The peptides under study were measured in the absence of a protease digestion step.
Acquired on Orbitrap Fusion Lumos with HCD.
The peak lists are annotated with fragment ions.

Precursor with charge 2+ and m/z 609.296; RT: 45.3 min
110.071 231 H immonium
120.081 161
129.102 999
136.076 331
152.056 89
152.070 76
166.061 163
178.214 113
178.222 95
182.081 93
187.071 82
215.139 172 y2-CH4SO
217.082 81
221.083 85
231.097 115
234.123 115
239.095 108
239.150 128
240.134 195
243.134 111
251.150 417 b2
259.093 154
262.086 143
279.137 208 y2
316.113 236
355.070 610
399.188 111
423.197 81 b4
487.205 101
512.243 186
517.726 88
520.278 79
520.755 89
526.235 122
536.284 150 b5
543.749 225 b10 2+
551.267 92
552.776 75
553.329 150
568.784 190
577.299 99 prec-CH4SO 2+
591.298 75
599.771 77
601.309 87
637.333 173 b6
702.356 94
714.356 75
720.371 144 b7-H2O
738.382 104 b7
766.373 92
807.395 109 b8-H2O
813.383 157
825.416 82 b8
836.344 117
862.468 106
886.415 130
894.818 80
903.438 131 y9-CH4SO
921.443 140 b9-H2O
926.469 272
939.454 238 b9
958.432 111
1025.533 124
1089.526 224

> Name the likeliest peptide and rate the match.
IHGDLTTSNM(ox)L - firm

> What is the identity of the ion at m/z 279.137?
m/z 279.137 is due to y2, that is, the last 2 residues (ML), charge 1+.